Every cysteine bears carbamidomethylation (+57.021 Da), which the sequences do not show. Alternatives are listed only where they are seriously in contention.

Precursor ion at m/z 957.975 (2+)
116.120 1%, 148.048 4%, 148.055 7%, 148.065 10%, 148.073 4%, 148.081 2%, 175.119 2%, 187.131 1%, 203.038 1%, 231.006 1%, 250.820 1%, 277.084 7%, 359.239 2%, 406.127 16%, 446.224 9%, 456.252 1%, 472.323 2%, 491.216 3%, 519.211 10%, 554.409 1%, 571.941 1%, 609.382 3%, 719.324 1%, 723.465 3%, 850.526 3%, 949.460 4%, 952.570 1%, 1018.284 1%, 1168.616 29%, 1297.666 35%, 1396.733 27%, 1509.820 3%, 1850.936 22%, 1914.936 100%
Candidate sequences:
* M[Oxidation]EEIVEGCTGALHILAR	99%
Modifications: oxidation on M1; Theoretical neutral mass: 1913.9339 Da; Intensity explained: 77%; Backbone bonds with an ion: 10 of 16; Residues whose order the peaks leave open: M1-E2, G7-T9, G10-L12, L15-A16
Fragment matches: 175.12 [y1 +R] | 359.24 [y3 +LA] | 472.32 [y4 +I] | 609.38 [y5 +H] | 850.53 [y8 +GAL] | 1168.62 [y11 +GCT] | 1297.67 [y12 +E] | 1396.73 [y13 +V] | 1509.82 [y14 +I] | 277.08 [b2 +M[Oxidation]E] | 406.13 [b3 +E] | 519.21 [b4 +I] | 491.22 [a4] | 949.46 [precursor-NH3²⁺] | 1914.94 [precursor]

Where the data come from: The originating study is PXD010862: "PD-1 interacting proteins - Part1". Species of origin: Mus musculus. Experimental condition: material: CD4+ effector T cells; extract: Strep-Tactin affinity purification of PD-1 complexes. Digestion of the proteins employed trypsin. The peptides were measured on Orbitrap Fusion Lumos. These are deconvoluted peaks, so an ion of higher charge, the precursor included, can appear at its 1+ m/z.